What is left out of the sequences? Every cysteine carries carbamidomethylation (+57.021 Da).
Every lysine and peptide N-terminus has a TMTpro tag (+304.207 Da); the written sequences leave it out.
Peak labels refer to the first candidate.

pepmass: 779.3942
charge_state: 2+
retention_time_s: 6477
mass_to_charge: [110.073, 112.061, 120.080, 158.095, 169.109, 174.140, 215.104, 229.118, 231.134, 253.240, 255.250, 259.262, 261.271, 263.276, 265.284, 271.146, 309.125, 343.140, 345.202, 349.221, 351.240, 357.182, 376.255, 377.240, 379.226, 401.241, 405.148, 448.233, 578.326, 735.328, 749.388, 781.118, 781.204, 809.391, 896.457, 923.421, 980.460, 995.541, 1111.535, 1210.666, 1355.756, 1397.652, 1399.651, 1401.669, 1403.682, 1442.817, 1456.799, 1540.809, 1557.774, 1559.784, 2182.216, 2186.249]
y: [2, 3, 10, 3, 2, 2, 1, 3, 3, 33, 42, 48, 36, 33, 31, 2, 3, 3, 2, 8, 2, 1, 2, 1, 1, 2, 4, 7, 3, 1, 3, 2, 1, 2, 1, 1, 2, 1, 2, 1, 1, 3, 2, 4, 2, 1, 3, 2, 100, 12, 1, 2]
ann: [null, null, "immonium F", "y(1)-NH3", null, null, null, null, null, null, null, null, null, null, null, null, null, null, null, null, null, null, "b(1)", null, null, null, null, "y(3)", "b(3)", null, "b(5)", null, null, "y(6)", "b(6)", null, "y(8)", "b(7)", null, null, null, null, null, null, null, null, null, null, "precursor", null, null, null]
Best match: AAMGNFVDLCR, 90%
Formula: C60[13C]7H109N17[15N]2O19S2 | Theoretical neutral mass: 1556.7764 Da | Error: -1.6 ppm | Matched intensity: 30% | Organism: Cricetulus griseus | Precursor neutral mass: 1556.774 Da | Stretches of unproven order: A2-M3, G4-N5, L9-R11

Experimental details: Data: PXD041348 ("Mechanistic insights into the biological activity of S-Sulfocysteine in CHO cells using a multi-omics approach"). Organism of origin: Cricetulus griseus. Recorded for this sample: run type: fraction series; strain: CHO-K1 GS; material: cells; extract: tryptic peptides, high pH reversed-phase fraction; fraction: fraction 3. Protein cleavage by trypsin. MS instrument: timsTOF Pro.